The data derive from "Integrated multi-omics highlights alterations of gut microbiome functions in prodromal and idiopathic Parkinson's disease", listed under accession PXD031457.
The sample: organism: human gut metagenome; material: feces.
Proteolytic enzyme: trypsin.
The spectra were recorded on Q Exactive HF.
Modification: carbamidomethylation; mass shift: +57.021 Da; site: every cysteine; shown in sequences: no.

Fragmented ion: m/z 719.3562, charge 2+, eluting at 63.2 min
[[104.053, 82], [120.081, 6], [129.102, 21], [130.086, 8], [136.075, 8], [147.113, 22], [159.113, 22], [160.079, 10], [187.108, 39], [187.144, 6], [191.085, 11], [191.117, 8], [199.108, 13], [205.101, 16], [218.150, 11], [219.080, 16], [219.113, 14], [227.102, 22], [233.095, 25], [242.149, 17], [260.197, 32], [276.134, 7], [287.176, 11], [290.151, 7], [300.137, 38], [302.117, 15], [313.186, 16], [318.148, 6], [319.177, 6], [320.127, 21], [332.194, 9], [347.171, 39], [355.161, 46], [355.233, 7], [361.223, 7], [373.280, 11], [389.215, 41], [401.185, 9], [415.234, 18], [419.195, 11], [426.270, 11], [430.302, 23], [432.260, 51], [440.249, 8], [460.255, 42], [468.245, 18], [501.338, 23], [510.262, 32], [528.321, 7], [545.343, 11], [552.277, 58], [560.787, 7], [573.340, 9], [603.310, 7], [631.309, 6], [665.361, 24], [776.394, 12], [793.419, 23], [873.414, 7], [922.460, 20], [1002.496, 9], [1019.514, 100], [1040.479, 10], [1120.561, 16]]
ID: VSMTPEQIYGNAK 0.99
Mods: none; Calculated mass: 1436.6970 Da; Explained intensity: 68%; Bonds covered: 11 of 12; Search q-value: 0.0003; Neutral mass: 1436.698 Da
What each peak is:
* 104.05 = imm M
* 129.10 = y(1)-18
* 130.09 = y(1)-17
* 136.08 = imm Y
* 147.11 = y(1)
* 159.11 = a(2)
* 187.11 = b(2)
* 191.09 = SM-28 internal
* 199.11 = TP internal
* 205.10 = MT-28 internal
* 218.15 = y(2)
* 219.08 = SM internal
* 227.10 = PE internal
* 233.10 = MT internal
* 242.15 = QI internal
* 290.15 = a(3)
* 300.14 = b(3)-18
* 302.12 = SMT-18 internal
* 318.15 = b(3)
* 320.13 = SMT internal
* 332.19 = y(3)
* 355.16 = PEQ internal
* 389.22 = y(4)
* 401.19 = b(4)-18
* 419.20 = b(4)
* 468.25 = PEQI internal
* 510.26 = y(9)(2+)
* 552.28 = y(5)
* 560.79 = y(10)(2+)
* 631.31 = PEQIY internal
* 665.36 = y(6)
* 776.39 = y(7)-17
* 793.42 = y(7)
* 922.46 = y(8)
* 1002.50 = y(9)-17
* 1019.51 = y(9)
* 1120.56 = y(10)